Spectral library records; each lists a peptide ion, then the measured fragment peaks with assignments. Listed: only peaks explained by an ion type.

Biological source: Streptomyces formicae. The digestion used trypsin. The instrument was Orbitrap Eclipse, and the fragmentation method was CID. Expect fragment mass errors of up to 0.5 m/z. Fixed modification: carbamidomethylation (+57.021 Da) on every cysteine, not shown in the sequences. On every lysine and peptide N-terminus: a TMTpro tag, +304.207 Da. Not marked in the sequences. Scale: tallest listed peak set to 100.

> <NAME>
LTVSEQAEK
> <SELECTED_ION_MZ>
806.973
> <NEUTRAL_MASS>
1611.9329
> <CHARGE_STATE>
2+
质荷比 | 相对强度 | 归属
418.32 | 41 | b1
451.33 | 54 | y1
519.37 | 30 | b2
580.43 | 31 | y2
600.44 | 16 | b3-H2O
618.38 | 44 | b3
651.42 | 35 | y3
705.52 | 16 | b4
779.58 | 45 | y4
797.98 | 57 | prec-H2O(2+)
834.49 | 35 | b5
908.48 | 12 | y5
962.56 | 35 | b6
995.58 | 84 | y6
996.46 | 11 | y6 iso1
1033.57 | 35 | b7
1094.65 | 30 | y7
1162.63 | 70 | b8
1163.60 | 11 | b8 iso1
1195.67 | 100 | y8
1196.67 | 13 | y8 iso1
$$$$
Confidence in the match: 0.99